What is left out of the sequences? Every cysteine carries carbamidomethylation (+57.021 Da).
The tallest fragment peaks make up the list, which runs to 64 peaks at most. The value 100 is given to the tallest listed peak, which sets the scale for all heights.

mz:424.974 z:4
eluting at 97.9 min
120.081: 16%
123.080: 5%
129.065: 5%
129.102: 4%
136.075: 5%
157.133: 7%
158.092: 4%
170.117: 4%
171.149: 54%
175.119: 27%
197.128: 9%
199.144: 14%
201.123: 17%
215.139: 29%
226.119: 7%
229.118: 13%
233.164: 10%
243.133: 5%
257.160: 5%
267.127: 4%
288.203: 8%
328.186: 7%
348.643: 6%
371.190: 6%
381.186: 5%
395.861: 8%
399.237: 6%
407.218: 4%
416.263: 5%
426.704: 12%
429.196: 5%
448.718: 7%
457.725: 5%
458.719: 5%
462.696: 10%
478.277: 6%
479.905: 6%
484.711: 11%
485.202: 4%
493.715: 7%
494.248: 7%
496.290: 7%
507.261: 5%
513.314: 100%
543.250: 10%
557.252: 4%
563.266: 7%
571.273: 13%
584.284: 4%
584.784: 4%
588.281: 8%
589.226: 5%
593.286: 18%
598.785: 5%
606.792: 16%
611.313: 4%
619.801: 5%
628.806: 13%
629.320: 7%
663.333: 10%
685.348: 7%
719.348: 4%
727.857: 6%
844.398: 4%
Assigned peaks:
y1+: 175.12
y2+: 288.20
y3+: 416.26
y4+: 513.31
y4++: 257.16
y7++: 458.72
y10++: 593.29
y10+++: 395.86
y11++: 628.81
y12++: 685.35
b2+: 199.14
b3+: 328.19
y1-NH3+: 158.09
y3-NH3+: 399.24
y4-NH3+: 496.29
y6-H2O++: 381.19
y10-H2O++: 584.28
y10-NH3++: 584.78
y11-H2O++: 619.80
a2+: 171.15
internal VE-CO: 201.12
internal EI-CO: 215.14
internal PQ: 226.12
internal VE: 229.12
internal EI: 243.13
Proposed peptides:
- VVEIAPATHLDPQLR + a potassium ion in place of a proton (+37.956 Da) (site open): 90%
Precursor neutral mass: 1695.867 Da

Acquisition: This sample is of Mus musculus origin. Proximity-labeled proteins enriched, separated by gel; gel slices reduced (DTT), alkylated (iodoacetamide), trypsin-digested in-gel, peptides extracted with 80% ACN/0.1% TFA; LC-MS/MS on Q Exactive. The enzyme used for digestion was trypsin. Spectra from Q Exactive, fragmentation method HCD.